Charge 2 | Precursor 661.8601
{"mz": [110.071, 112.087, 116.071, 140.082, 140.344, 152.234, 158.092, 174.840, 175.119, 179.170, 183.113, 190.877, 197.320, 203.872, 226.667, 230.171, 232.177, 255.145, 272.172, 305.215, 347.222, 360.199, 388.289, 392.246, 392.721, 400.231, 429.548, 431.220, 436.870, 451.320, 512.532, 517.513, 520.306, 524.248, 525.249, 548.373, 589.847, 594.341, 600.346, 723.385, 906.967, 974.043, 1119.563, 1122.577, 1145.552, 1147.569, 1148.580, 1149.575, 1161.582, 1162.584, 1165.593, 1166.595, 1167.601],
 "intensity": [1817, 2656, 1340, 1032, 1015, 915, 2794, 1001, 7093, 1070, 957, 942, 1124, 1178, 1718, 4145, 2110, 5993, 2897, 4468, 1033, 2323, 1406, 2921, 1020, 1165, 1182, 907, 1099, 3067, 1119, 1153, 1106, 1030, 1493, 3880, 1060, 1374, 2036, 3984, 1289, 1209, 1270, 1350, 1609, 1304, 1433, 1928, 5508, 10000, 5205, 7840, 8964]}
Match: (+304.21)-STTEVTQPR - 99%
Modifications: a TMTpro tag on the N-terminus | Share of listed intensity explained: 29% | Backbone bonds with an ion: 6 of 8 | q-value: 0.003 | Species: Homo sapiens
Fragment assignments:
y1 175.119
y2 272.172
y3 400.231
y5 600.346
b1 392.246
b3 594.341
b4 723.385
y1-NH3 158.092
y2-NH3 255.145
Imm-R-NH3 112.087
whole tag 305.215

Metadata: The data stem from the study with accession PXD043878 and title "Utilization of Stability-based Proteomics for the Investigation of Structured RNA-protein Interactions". Sampled organism(s): Homo sapiens. Recorded for this sample: strain: LNCaP; material: nuclear lysate. Proteolysis was carried out with trypsin. The spectra come from Orbitrap Exploris 480, and fragmentation was by HCD.